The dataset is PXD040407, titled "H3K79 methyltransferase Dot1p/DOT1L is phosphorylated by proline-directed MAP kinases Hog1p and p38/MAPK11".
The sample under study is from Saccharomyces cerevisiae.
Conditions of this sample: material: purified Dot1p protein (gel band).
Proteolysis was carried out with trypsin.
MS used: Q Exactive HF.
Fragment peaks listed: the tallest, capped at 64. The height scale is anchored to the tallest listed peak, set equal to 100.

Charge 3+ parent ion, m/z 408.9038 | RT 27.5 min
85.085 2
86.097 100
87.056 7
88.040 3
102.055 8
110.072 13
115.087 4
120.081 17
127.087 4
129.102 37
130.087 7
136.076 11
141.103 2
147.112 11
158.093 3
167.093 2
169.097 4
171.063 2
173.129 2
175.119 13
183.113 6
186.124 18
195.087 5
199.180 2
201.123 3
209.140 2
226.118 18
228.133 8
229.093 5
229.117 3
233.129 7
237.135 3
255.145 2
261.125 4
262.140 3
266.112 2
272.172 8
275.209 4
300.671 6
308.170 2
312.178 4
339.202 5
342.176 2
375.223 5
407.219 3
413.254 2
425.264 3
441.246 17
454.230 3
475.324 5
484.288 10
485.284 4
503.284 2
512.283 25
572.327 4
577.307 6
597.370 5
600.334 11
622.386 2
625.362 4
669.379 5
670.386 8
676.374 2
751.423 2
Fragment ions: 147.112 y1+ +K | 262.140 y2+ +D | 375.223 y3+ +I | 503.284 y4+ +Q | 600.334 y5+ +P | 300.671 y5++ | 441.246 b3+ +[Acetyl]-RIE | 512.283 b4+ +A | 625.362 b5+ +I | 129.102 y1-H2O+ | 130.087 y1-NH3+ | 413.254 a3+ | 484.288 a4+ | 597.370 a5+ | 339.202 IPQ internal | 454.230 PQID internal | 86.097 immonium L/I | 88.040 immonium D | 102.055 immonium E
Putative IDs:
* [Acetyl]-RIEAIPQIDK (prob. 80%)
Precursor neutral mass: 1223.690 Da